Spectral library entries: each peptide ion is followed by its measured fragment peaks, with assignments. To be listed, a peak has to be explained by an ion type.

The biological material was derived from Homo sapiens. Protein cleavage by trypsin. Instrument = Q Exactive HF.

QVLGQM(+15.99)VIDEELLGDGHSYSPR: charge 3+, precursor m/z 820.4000
110.071	13	Imm-H
175.119	27	y1
200.140	81	a2
210.125	13	b2-H2O
228.134	57	b2
272.172	17	y2
299.172	16	LGQ internal
324.191	13	b3-NH3
359.204	13	y3
374.120	14	DEE internal
487.205	14	IDEE internal
488.218	12	y9++
522.267	13	y4
544.761	14	y10++
609.299	29	y5
656.305	13	b6-NH3
730.344	14	y13++
787.864	18	y14++
788.361	19	y14++ isotope
803.380	48	y7
844.404	21	y15++
975.429	100	y9
1088.511	54	y10
1201.595	22	y11
1312.625	12	y12-H2O
1330.638	14	y12
1574.710	28	y14
1687.802	15	y15
Confidence: confident

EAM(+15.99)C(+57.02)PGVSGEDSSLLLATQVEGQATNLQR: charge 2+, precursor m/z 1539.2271
175.119	25	y1
303.178	16	y2
308.073	7	M(+15.99)C(+57.02) internal
315.112	7	C(+57.02)PG internal
330.112	20	b3-H2O
341.182	7	PGVS internal
348.122	10	b3
414.181	7	C(+57.02)PGV internal
416.263	11	y3
462.149	6	M(+15.99)C(+57.02)PG internal
490.143	13	b4-H2O
508.153	10	b4
527.248	10	PGVSGE internal
530.304	17	y4
631.353	24	y5
644.216	15	b6-H2O
662.231	6	b6
697.295	8	b7-CH4SO
702.391	31	y6
733.300	7	a7
743.284	15	b7-H2O
761.295	25	b7
830.455	7	y7
848.328	10	b8
887.471	56	y8
1016.517	56	y9
1115.580	39	y10
1226.621	12	y11-NH3
1243.638	37	y11
1277.156	10	y25-NH3++
1285.660	24	y25++
1327.671	7	y12-NH3
1344.687	73	y12
1397.717	7	y13-H2O
1398.703	7	y13-NH3
1415.726	100	y13
1418.556	5	b14-H2O
1511.792	6	y14-NH3
1528.808	65	y14
1549.650	6	b15
1641.897	36	y15
1754.989	12	y16
1842.007	10	y17
1929.047	12	y18
2044.080	8	y19
2230.127	9	y21
2317.156	11	y22
Confidence: confident

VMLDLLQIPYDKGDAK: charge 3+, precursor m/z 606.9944
129.102	54	y1-H2O
130.087	7	y1-NH3
136.076	31	Imm-Y
147.113	21	y1
187.088	6	y4-NH3++
201.124	18	y2-NH3
203.122	71	a2
218.150	14	y2
231.118	24	b2
342.204	30	LDL internal
355.235	9	LLQ internal
360.159	12	MLD internal
447.222	10	y8++
470.266	8	DLLQ internal
504.247	7	PYDK internal
518.295	16	y5
633.330	9	y6
676.300	17	PYDKGD internal
796.386	8	y7
875.429	7	y8-H2O
893.437	100	y8
1006.534	39	y9
1117.544	11	y10-NH3
Confidence: confident

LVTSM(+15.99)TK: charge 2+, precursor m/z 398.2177
129.103	11	y1-H2O
130.086	3	y1-NH3
147.113	6	y1
185.165	100	a2
201.124	3	VT internal
213.160	16	b2
230.151	4	y2-H2O
248.161	10	y2
331.199	5	y3-CH4SO
336.125	6	TSM(+15.99) internal
389.213	3	prec-H2O++
395.197	9	y3
418.231	7	y4-CH4SO
482.231	13	y4
519.278	59	y5-CH4SO
583.275	68	y5
618.347	15	y6-CH4SO
664.338	6	y6-H2O
682.346	15	y6
Confidence: confident